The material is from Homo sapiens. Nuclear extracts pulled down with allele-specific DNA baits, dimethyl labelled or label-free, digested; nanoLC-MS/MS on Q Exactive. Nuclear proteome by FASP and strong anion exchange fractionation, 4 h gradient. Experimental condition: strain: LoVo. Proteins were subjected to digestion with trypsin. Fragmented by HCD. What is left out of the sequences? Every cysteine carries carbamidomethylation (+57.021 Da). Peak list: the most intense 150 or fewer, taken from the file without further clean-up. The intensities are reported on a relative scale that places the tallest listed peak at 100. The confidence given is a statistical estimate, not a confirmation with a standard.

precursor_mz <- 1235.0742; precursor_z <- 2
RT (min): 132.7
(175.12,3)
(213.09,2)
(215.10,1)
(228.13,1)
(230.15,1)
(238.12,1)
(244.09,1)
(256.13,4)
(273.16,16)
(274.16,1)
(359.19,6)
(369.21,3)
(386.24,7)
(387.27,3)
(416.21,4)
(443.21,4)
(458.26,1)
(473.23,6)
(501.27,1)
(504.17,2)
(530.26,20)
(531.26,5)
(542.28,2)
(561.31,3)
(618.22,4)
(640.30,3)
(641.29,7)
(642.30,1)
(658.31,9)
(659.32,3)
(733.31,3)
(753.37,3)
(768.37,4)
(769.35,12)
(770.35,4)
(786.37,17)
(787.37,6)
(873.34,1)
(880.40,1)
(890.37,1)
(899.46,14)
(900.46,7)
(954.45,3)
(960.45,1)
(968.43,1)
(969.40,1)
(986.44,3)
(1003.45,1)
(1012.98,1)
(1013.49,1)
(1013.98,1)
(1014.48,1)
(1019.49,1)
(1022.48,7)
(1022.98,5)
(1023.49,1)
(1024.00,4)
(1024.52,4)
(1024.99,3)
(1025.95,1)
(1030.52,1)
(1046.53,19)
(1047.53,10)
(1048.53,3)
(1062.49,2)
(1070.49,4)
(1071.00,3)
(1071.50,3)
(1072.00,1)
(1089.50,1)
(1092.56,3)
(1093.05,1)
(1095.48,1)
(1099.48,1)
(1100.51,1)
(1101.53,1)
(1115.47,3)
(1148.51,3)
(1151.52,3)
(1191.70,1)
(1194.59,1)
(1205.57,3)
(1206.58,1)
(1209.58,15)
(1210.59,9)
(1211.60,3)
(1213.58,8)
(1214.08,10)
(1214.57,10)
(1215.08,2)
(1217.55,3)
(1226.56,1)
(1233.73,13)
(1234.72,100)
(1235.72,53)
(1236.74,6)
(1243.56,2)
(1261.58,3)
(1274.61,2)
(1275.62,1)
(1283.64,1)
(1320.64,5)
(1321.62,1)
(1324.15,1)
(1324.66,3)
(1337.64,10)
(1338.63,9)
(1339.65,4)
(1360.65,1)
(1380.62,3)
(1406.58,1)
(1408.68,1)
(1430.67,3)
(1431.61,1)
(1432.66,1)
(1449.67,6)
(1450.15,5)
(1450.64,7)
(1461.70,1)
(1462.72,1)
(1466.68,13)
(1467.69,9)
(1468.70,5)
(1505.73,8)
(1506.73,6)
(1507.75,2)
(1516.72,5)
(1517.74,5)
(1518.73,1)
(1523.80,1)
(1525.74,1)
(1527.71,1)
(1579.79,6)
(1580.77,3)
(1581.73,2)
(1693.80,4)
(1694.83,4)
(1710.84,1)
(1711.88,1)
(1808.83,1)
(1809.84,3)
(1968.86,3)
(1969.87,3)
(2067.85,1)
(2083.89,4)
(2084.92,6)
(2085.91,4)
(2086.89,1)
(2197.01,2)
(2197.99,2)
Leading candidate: [Carbamyl]-TKIDCDNLEQYFIQQGGGPDK [high, 90%]; else TK[Carbamyl]IDCDNLEQYFIQQGGGPDK [very low, 10%]
Positional isomers that this scan does not fully resolve.
Modified residues: carbamylation on the N-terminus; Error: +2.4 ppm; Explained intensity: 42%; Backbone bonds with an ion: 17 of 20; Protein: ATP-dependent RNA helicase DDX1 (DDX1, Q92499); Position in protein: 515-535; Species: Homo sapiens; Measured neutral mass: 2468.134 Da
Fragment ions under the best match: 530.26 y6, 1046.53 y10, 786.37 y8, 273.16 b2, 1209.58 y11, 899.46 y9, 1466.68 y13, 769.35 y8-NH3, 1047.53 y10 M+1, 1337.64 y12, 1467.69 y13 M+1, 1210.59 y11 M+1, 658.31 y7, 641.29 y7-NH3, 900.46 y9 M+1, 386.24 b3, 359.19 y3, 1579.79 y14, 787.37 y8 M+1, 473.23 y5, 1449.67 y13-NH3, 1320.64 y12-NH3, 1468.70 y13 M+2, 531.26 y6 M+1, 256.13 b2-NH3, 416.21 y4, 768.37 y8-H2O, 770.35 y8-NH3 M+1, 2083.89 y18, 1693.80 y15, 1211.60 y11 M+2, 986.44 b8-NH3, 1969.87 y17 M+1, 1809.84 y16 M+1, 640.30 y7-H2O, 369.21 b3-NH3, 1048.53 y10 M+2, 1968.86 y17, 1115.47 b9-NH3, 2197.01 y19, 504.17 internal IDCD, 213.09 internal PD, 274.16 b2 M+1, 1003.45 b8, 1808.83 y16, 890.37 b7, 873.34 b7-NH3, 1406.58 b11-NH3, 228.13 internal NL, 1226.56 precursor-NH3++, 642.30 y7-NH3 M+1, 1095.48 b19-H2O++, 501.27 b4